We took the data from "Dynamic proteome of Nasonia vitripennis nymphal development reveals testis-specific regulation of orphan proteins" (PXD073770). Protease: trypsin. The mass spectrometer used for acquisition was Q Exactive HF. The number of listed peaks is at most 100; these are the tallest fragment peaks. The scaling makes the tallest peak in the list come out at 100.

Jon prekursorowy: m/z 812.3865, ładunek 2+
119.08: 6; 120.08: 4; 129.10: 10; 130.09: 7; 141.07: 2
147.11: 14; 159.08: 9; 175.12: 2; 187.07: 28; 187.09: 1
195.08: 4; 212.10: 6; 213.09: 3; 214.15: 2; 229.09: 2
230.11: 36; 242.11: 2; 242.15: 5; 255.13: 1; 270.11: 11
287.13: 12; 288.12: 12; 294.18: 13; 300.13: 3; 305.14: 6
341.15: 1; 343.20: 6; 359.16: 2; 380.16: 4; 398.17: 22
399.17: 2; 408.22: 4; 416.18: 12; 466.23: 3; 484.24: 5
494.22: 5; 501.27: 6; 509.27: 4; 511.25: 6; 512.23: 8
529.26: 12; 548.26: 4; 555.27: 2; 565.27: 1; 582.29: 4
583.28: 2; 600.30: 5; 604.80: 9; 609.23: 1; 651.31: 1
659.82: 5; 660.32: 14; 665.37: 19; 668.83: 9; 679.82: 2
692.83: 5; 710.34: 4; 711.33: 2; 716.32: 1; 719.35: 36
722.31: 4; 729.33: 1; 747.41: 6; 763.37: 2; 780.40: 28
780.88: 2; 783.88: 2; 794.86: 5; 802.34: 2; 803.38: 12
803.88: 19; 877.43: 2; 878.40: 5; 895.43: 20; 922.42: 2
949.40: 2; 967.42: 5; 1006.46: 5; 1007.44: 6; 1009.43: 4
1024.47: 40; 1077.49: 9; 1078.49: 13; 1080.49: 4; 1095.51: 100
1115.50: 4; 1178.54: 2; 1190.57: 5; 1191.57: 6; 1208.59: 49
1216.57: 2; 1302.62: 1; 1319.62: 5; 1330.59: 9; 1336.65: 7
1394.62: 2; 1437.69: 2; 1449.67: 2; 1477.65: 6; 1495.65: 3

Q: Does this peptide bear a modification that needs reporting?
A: None to report.

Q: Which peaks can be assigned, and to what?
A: y1 +K at 147.11 | y2 +F at 294.18 | y3 +N at 408.22 | y4 +T at 509.27 | y5 +R at 665.37 | y6 +D at 780.40 | y7 +D at 895.43 | y8 +E at 1024.47 | y9 +A at 1095.51 | y9(2+) at 548.26 | y10 +L at 1208.59 | y10(2+) at 604.80 | y11 +Q at 1336.65 | y11(2+) at 668.83 | y12 +T at 1437.69 | y12(2+) at 719.35 | y13(2+) +E at 783.88 | b2 +GE at 187.07 | b3 +T at 288.12 | b4 +Q at 416.18 | b5 +L at 529.26 | b6 +A at 600.30 | b7 +E at 729.33 | b10 +DDR at 1115.50 | b12 +TN at 1330.59 | b13 +F at 1477.65 | y1-H2O at 129.10 | y1-NH3 at 130.09 | y6-NH3 at 763.37 | y7-H2O at 877.43 | y7-NH3 at 878.40 | y8-H2O at 1006.46 | y8-NH3 at 1007.44 | y9-H2O at 1077.49 | y9-NH3 at 1078.49 | y10-H2O at 1190.57 | y10-NH3 at 1191.57 | y11-NH3 at 1319.62 | y11-H2O(2+) at 659.82 | y11-NH3(2+) at 660.32 | y12-H2O(2+) at 710.34 | b3-H2O at 270.11 | b4-H2O at 398.17 | b5-H2O at 511.25 | b5-NH3 at 512.23 | b6-H2O at 582.29 | b6-NH3 at 583.28 | b7-H2O at 711.33 | a2 at 159.08 | a5 at 501.27 | a13 at 1449.67 | prec-H2O(2+) at 803.38 | prec-NH3(2+) at 803.88 | internal TQ-H2O at 212.10 | internal QL-CO at 214.15 | internal TQ at 230.11 | internal QL at 242.15 | internal ETQ-H2O at 341.15 | internal TQL at 343.20 | internal ETQ at 359.16 | immonium F at 120.08

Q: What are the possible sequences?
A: GETQLAEDDRTNFK
ID confidence: almost certain

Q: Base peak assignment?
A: That peak, m/z 1095.51, is y9: the last 9 residues (AEDDRTNFK), charge 1+.

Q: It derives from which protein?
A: non-specific serine/threonine protein kinase (A0A7M7T6N7), residues 45 to 58 (shared; other genes: 9).

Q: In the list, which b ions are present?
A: b2, b3, b4, b5, b6, b7, b10, b12 and b13.